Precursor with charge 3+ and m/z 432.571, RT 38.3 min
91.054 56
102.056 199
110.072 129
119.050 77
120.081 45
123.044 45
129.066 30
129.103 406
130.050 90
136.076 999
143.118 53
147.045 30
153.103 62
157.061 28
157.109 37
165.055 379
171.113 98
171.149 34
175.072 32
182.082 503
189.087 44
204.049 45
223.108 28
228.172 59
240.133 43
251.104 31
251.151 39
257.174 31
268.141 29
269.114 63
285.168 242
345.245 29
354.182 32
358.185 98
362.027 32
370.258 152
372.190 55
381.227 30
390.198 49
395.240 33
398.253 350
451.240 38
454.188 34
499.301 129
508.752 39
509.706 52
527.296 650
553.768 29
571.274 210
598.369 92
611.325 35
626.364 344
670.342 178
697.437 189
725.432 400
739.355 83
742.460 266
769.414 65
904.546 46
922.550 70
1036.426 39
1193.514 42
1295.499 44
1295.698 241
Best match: RQLEVVKSSSY
Assignment confidence: 0.99
PTMs: none
Share of listed intensity explained: 66%
Cleavages seen: 7 of 10
Protein match: Patatin-like phospholipase domain-containing protein 6 (PNPLA6, Q8IY17)
Species: Homo sapiens
Order not shown by the fragments: R1-Q2, K7-S9
Peak identities:
102.06,Imm-E
136.08,Imm-Y
157.06,int SS-H2O
175.07,int SS
182.08,y1
228.17,int VK
251.10,y2-H2O
257.17,a2
268.14,b2-NH3
269.11,y2
285.17,b2
370.26,a3
381.23,b3-NH3
390.20,int KSSS
398.25,b3
499.30,a4
527.30,b4
571.27,y5
598.37,a5
626.36,b5
670.34,y6
697.44,a6
725.43,b6
769.41,y7
922.55,b8-H2O
1295.70,parent

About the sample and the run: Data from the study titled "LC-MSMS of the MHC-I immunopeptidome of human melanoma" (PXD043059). The sample under study is from Homo sapiens. Experimental condition: extract: MHC class I immunoprecipitated peptides. The peptides went into the measurement without being digested by a protease. Instrument: orbitrap.